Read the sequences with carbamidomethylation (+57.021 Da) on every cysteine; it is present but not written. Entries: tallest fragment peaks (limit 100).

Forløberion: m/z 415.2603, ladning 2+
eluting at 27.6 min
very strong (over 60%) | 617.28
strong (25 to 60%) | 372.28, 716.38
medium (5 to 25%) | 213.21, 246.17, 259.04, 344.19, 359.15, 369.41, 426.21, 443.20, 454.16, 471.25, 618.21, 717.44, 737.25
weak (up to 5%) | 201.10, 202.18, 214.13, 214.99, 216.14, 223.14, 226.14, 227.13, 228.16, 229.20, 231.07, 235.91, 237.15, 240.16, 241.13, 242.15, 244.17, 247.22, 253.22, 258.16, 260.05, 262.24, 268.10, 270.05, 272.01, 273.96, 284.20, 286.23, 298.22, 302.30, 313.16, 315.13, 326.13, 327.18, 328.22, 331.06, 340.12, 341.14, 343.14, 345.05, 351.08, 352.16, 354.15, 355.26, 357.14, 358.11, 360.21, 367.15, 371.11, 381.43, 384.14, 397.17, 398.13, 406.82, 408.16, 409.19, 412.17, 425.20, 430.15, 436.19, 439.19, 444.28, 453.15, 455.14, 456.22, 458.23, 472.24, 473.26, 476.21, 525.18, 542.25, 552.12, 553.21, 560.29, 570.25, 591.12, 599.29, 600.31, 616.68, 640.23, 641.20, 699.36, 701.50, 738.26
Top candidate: IVGSNLVK (99%)
Mods: none
Chemical formula: C37H68N10O11
Calculated monoisotopic mass: 828.5069 Da
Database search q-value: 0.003
Fragment annotation: 246.17 [y2], 359.15 [y3], 473.26 [y4], 560.29 [y5], 617.28 [y6], 716.38 [y7], 213.21 [b2], 471.25 [b5], 228.16 [y2-H2O], 599.29 [y6-H2O], 453.15 [b5-H2O], 454.16 [b5-NH3], 443.20 [a5], 360.21 [y3 isotope], 455.14 [b5-NH3 isotope], 472.24 [b5 isotope], 618.21 [y6 isotope], 717.44 [y7 isotope]

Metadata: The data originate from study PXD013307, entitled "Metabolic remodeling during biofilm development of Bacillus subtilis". Organism of origin: Bacillus subtilis subsp. subtilis NCIB 3610 = ATCC 6051 = DSM 10. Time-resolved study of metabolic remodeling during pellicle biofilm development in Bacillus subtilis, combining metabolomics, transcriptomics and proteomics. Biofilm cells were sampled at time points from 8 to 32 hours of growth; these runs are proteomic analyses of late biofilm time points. Cleaved with trypsin. Dissociation method: HCD. Expect fragment mass errors of up to 0.5 m/z.